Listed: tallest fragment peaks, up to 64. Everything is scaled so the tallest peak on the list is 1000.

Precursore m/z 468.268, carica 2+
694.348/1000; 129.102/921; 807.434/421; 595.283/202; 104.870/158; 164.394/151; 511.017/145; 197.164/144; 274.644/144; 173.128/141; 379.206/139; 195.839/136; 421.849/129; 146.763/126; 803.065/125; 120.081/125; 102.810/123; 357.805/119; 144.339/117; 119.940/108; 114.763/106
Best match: KIVSEFGR (near certain)
Formula: C42H70N12O12
Explained intensity: 39%
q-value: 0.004
Specificity: one end was not made by the enzyme
Stretches of unproven order: S4-E5, F6-R8
Explained peaks:
120.081  immonium F
379.206  y3+
595.283  y5+
694.348  y6+
807.434  y7+

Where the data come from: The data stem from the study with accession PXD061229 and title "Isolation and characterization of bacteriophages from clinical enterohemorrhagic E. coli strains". Eight temperate bacteriophages isolated from clinical enterohemorrhagic E. coli isolates were characterized by genome sequencing, electron microscopy and receptor identification. Proteomics of CsCl-purified phage particles confirmed which predicted phage proteins are present in the virions. Each run is one purified phage. Sample conditions: organism: Escherichia phage; strain: phi330; material: CsCl-purified phage particles; shiga toxin gene: stx2a present. The digesting enzyme was trypsin. These are HCD spectra acquired on Orbitrap Fusion Lumos.